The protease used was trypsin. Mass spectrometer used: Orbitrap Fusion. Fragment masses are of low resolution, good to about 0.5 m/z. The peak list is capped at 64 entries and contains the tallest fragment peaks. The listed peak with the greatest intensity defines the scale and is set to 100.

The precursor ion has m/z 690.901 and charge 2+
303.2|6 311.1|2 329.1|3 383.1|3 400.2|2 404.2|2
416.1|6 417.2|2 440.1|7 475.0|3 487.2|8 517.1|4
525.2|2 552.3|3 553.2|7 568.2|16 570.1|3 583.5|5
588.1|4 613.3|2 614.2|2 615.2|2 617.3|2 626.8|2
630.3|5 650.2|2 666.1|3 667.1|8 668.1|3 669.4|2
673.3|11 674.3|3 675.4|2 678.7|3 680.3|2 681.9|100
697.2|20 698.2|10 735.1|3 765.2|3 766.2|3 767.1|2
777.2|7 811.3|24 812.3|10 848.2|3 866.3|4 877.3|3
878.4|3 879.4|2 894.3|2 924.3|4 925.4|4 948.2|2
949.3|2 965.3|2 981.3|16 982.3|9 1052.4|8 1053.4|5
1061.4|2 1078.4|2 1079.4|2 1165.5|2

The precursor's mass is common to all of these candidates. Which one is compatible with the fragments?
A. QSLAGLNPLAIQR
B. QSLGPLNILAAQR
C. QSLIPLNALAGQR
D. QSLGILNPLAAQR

The peptide is QSLAGLNPLAIQR (A).

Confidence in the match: confident
Peak identities: y(2) (303.2), b(3) (329.1), b(4)-17 (383.1), b(4) (400.2), y(3) (416.1), y(3)+i (417.2), b(5)-17 (440.1), y(4) (487.2), b(6)-18 (552.3), b(6)-17 (553.2), b(6) (570.1), b(7)-18 (666.1), b(7)-17 (667.1), b(7)-17+i (668.1), precursor-18^2 (681.9), y(6) (697.2), y(6)+i (698.2), y(7) (811.3), y(7)+i (812.3), a(9) (866.3), b(9)-17 (877.3), b(9) (894.3), y(8) (924.3), b(10) (965.3), y(9) (981.3), y(9)+i (982.3), y(10) (1052.4), y(10)+i (1053.4), b(11)-17 (1061.4), b(11) (1078.4), b(11)+i (1079.4), y(11) (1165.5)